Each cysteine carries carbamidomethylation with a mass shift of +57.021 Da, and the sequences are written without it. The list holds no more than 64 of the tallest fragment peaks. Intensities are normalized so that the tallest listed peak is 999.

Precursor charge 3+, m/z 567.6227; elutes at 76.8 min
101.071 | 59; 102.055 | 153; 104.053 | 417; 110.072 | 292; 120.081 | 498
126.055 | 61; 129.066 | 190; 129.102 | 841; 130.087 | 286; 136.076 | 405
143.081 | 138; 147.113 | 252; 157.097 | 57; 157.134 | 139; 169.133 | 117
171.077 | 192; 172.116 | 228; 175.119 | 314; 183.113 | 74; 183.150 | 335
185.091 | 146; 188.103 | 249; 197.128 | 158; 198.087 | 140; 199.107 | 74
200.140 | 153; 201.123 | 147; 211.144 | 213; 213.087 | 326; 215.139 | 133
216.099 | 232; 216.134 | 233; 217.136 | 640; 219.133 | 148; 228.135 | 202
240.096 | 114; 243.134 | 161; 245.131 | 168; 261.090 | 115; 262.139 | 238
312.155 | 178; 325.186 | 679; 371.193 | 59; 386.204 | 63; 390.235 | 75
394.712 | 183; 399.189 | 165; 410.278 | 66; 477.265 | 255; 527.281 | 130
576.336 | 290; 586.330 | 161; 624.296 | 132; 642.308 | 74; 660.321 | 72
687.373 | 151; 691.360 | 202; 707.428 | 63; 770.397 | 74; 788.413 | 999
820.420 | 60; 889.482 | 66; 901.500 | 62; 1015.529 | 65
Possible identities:
#1 NTMEPLNIPDVSKDK [secure]
Chemical formula: C72H121N19O26S
Monoisotopic mass: 1699.8451 Da
Precursor error: +0.7 ppm
Intensity explained: 47%
Protein match: cGMP-specific 3',5'-cyclic phosphodiesterase (PDE5A, O76074)
Order not shown by the fragments: N1-T2, M3-L6
Assigned peaks:
y1: 147.113
y2: 262.139
y3: 390.235
y4: 477.265
y5: 576.336
y6: 691.360
y7: 788.413
y7++: 394.712
y8: 901.500
y9: 1015.529
b2: 216.099
y1-H2O: 129.102
y1-NH3: 130.087
y7-H2O: 770.397
y7-NH3++: 386.204
b2-H2O: 198.087
a2: 188.103
internal-PDV: 312.155
internal-PLN: 325.186
internal-PDVS: 399.189
internal-PDVSK: 527.281
internal-PDVSKD: 642.308
immonium E: 102.055
immonium M: 104.053

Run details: The specimen is from Homo sapiens. Recorded for this sample: material: primary fibroblasts; treatment: untreated control; extract: cytoplasmic fraction; method: LC-MS/MS data-dependent, Q Exactive, label-free. Protease used: trypsin. Fragment ions were generated by HCD.